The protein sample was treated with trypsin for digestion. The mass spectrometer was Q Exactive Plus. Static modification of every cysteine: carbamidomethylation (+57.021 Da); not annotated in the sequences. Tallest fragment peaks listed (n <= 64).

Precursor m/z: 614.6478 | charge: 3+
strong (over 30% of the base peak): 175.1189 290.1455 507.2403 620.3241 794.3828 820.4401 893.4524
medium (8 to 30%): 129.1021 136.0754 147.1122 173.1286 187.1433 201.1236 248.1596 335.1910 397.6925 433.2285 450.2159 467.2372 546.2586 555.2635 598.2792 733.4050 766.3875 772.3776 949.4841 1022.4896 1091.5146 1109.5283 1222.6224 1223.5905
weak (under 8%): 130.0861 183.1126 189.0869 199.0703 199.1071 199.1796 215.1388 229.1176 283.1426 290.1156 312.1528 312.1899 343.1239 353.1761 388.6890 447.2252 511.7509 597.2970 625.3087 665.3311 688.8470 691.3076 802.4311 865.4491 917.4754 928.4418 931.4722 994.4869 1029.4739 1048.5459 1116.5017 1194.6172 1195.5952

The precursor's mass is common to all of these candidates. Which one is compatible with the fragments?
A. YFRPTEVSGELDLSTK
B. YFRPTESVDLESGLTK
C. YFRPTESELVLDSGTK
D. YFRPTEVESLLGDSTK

Option D. Compare the matched b and y ions: 12 for A, 8 for B, 11 for C and 22 for D.

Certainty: near certain
Marked peaks: 147.1122 y1; 248.1596 y2; 335.1910 y3; 450.2159 y4; 507.2403 y5; 620.3241 y6; 733.4050 y7; 820.4401 y8; 949.4841 y9; 1048.5459 y10; 766.3875 y14^2; 467.2372 b3; 665.3311 b5; 794.3828 b6; 397.6925 b6^2; 893.4524 b7; 447.2252 b7^2; 1022.4896 b8; 511.7509 b8^2; 1109.5283 b9; 555.2635 b9^2; 1222.6224 b10; 129.1021 y1-18; 130.0861 y1-17; 802.4311 y8-18; 931.4722 y9-18; 388.6890 b6-18^2; 1091.5146 b9-18; 546.2586 b9-18^2; 283.1426 a2; 865.4491 a7; 1194.6172 a10; 173.1286 internal SL-28; 183.1126 internal SL-18; 189.0869 internal ST; 199.1071 internal PT; 201.1236 internal SL; 229.1176 internal EV; 136.0754 immonium Y